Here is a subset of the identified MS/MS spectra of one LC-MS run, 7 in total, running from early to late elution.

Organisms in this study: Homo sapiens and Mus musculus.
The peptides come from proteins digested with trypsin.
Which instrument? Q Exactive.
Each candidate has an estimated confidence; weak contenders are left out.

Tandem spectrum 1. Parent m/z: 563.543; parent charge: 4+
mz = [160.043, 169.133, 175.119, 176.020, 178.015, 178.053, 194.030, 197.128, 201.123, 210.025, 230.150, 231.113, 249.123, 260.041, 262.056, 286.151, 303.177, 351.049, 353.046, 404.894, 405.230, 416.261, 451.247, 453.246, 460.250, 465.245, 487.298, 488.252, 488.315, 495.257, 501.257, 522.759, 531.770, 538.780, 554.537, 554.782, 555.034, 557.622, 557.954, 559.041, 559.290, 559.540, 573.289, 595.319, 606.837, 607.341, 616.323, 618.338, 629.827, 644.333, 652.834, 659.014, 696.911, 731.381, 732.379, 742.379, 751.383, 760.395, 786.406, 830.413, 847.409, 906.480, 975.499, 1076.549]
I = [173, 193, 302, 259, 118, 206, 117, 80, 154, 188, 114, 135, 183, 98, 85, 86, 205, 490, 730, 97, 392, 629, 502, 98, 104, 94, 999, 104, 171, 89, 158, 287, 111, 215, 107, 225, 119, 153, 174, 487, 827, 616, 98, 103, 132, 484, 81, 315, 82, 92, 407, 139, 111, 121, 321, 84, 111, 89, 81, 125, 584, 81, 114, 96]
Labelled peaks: y(1) 175.119, internal TK 230.150, a(2) 249.123, y(2)-NH3 286.151, y(2) 303.177, y(3) 416.261, b(8)-H2O++ 465.245, y(4) 487.298, y(8)++ 488.252, b(9)-H2O++ 522.759, b(9)++ 531.770, y(9)++ 538.780, parent-H2O++++ 559.041, parent-NH3++++ 559.290, parent-NH3++++ isotope 559.540, y(10)++ 595.319, y(16)+++ 616.323, y(5) 618.338, b(11)-H2O++ 629.827, y(11)++ 652.834, y(17)+++ 659.014, y(6) 732.379, b(13)-H2O++ 751.383, b(13)++ 760.395, b(7)-H2O 830.413, y(7) 847.409, y(8) 975.499, y(9) 1076.549
Candidates, best first:
1. EFKRETGVDLTKDNMALQR [very strong]
Elemental formula: C95H159N29O32S | Neutral mass: 2250.143 Da

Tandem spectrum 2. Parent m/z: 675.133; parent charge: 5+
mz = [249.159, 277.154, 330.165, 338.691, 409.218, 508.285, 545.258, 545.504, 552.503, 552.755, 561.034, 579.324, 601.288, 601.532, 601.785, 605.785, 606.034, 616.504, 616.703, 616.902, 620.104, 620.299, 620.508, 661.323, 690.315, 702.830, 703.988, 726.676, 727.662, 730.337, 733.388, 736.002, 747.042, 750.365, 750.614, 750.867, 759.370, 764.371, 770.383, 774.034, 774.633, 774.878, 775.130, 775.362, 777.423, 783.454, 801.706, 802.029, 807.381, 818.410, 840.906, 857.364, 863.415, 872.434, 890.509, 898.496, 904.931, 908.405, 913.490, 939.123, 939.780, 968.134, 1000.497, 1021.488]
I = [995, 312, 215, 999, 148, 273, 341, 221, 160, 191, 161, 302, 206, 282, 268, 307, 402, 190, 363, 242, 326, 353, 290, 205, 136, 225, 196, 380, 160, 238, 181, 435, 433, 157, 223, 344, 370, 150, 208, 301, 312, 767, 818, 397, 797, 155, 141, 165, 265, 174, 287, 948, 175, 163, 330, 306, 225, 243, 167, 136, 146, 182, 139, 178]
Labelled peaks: a(2) 249.159, b(2) 277.154, y(6)++ 338.691, y(3) 409.218, y(4) 508.285, y(5) 579.324, y(13)-NH3++ 730.337, y(19)+++ 747.042, y(7) 777.423, y(8) 890.509
Candidates, best first:
1. LYPPSAEYPDLRKHNNC(+57.02)MASHLTPAVYAR [strong]
Elemental formula: C149H227N43O43S2 | Neutral mass: 3370.629 Da

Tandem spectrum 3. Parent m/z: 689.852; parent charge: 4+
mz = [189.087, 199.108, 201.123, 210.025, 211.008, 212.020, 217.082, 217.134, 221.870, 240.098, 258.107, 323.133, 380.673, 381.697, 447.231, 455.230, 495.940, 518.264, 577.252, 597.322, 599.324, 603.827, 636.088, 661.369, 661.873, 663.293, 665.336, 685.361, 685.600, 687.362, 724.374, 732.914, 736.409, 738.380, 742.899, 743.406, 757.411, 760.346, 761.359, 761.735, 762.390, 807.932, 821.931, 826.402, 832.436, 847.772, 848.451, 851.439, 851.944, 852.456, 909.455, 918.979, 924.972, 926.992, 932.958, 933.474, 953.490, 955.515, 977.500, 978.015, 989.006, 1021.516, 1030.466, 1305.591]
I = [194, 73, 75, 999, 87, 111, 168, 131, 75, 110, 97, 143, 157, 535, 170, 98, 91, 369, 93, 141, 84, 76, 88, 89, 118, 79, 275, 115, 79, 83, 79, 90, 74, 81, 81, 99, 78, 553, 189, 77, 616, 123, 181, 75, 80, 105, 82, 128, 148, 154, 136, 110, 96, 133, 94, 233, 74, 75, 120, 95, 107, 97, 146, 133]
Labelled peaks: a(2) 189.087, b(2) 217.082, y(7)++ 381.697, y(4) 447.231, y(8)++ 455.230, y(5) 518.264, y(11)++ 597.322, y(12)++ 661.369, y(12)++ isotope 661.873, y(6) 665.336, parent-H2O++++ 685.361, parent-NH3++++ 685.600, y(13)++ 742.899, y(13)++ isotope 743.406, y(20)+++ 761.735, y(7) 762.390, b(7)-H2O 826.402, y(8) 909.455, b(17)-H2O++ 989.006, y(18)++ 1021.516, b(9) 1030.466
Candidates, best first:
1. SEEQLKEEGIEYKVGKFPFAANSR [very strong]
Elemental formula: C123H190N32O40 | Organism: Homo sapiens | Neutral mass: 2755.379 Da

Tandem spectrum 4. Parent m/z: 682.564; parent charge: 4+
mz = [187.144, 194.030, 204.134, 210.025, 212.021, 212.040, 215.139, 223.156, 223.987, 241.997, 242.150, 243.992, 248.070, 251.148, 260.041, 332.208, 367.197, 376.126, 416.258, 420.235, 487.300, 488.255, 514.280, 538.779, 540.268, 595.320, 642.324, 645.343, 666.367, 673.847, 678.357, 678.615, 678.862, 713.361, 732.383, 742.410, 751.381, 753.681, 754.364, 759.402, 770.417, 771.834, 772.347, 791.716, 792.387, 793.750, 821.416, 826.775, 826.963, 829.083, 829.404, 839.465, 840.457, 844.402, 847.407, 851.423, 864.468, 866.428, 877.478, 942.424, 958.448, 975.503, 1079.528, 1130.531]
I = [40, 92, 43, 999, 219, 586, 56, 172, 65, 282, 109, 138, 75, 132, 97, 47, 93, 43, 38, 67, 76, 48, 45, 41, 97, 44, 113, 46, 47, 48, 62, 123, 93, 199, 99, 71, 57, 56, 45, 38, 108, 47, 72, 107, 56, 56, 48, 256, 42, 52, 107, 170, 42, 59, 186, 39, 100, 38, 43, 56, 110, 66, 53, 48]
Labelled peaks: y(2) 204.134, b(2) 248.070, y(3) 367.197, b(3) 376.126, y(5) 642.324, y(6) 713.361, b(14)++ 771.834, y(7) 844.402, b(17)++ 942.424, y(8) 958.448
Candidates, best first:
1. SC(+57.02)QAAMELAKHDAEVQNMAFQYGK [strong]
Elemental formula: C115H179N33O38S3 | Organism: Homo sapiens | Neutral mass: 2726.227 Da

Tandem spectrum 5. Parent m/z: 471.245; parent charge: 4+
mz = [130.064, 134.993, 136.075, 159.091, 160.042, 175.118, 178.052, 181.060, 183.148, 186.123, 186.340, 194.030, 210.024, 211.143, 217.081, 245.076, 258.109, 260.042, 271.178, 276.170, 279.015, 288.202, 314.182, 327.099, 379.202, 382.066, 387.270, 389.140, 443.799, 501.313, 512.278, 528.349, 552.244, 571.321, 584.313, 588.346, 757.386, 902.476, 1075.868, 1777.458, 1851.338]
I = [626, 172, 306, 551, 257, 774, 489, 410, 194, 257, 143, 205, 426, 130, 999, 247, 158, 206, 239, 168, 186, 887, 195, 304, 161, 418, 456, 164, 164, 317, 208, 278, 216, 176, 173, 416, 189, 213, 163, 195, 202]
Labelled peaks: immonium W 159.091, y(1) 175.118, internal GK 186.123, a(2) 217.081, b(2) 245.076, y(2)-NH3 271.178, internal FK 276.170, y(2) 288.202, internal GGKA 314.182, y(6)-NH3++ 379.202, y(3) 387.270, y(4) 501.313, y(5)-NH3 571.321, y(5) 588.346, y(8) 902.476
Candidates, best first:
1. DEGGKAFFKGAWSNVLR [strong]
Elemental formula: C86H128N24O24 | Neutral mass: 1880.951 Da

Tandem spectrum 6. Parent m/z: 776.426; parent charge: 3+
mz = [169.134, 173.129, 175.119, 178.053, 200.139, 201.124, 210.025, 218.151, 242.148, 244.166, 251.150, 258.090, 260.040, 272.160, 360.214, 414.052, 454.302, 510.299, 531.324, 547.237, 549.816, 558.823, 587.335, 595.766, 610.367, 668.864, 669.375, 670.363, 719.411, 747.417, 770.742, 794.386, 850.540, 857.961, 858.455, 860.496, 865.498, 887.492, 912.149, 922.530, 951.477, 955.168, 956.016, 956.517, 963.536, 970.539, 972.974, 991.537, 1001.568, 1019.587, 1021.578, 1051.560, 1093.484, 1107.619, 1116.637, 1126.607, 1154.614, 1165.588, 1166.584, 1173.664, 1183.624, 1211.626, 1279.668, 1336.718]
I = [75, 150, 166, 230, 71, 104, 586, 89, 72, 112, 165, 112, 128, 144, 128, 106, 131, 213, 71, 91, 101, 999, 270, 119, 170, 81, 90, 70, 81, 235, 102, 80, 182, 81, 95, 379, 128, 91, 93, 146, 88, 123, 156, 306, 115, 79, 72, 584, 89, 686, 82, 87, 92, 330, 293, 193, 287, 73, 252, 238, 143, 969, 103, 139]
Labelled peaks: a(2) 173.129, y(2)-H2O 200.139, b(2) 201.124, y(2) 218.151, y(10)++ 510.299, y(11)-H2O++ 549.816, y(11)++ 558.823, y(12)++ 587.335, y(13)++ 668.864, b(6) 747.417, parent-NH3+++ 770.742, b(7) 860.496, y(8) 865.498, y(9) 922.530, b(8) 991.537, y(10)-H2O 1001.568, y(10) 1019.587, y(11) 1116.637, a(9) 1126.607, b(9) 1154.614, y(12) 1173.664, a(10) 1183.624, b(10) 1211.626, y(13) 1336.718
Candidates, best first:
1. SLYRNILMYGPPGTGKTLFAK [very strong]
Elemental formula: C108H171N27O28S | Organism: Homo sapiens | Neutral mass: 2326.256 Da

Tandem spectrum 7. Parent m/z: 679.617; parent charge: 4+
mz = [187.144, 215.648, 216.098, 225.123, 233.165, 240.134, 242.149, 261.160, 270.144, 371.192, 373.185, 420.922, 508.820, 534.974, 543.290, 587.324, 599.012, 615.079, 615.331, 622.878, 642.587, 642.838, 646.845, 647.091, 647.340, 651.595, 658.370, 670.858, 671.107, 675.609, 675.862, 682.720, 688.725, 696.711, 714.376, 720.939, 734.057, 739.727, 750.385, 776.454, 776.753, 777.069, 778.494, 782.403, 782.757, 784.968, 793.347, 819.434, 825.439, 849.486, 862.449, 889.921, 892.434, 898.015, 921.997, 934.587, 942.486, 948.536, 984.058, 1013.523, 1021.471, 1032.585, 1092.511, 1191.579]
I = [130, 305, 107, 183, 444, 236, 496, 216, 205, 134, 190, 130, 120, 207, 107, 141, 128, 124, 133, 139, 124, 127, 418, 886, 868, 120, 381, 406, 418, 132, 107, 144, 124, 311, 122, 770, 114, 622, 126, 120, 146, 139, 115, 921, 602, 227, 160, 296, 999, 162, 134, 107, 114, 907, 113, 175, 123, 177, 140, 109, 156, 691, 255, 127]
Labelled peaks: y(3)++ 215.648, b(2)-NH3 225.123, b(2) 242.149, b(3) 371.192, y(10)+++ 420.922, y(13)+++ 534.974, y(16)+++ 658.370, y(17)+++ 696.711, y(18)+++ 739.727, y(20)+++ 825.439, y(15)-NH3++ 921.997
Candidates, best first:
1. LQEKEDLQELNDRLAVYIDRVR [strong]
Elemental formula: C117H195N35O39 | Neutral mass: 2714.439 Da
Probable co-eluting peptide: FLSQPFQVAEVFTGHM(+15.99)GK (3+, m/z 680.34): b(2) 261.160, y(8) 892.434, y(9) 1021.471, y(10) 1092.511, y(11) 1191.579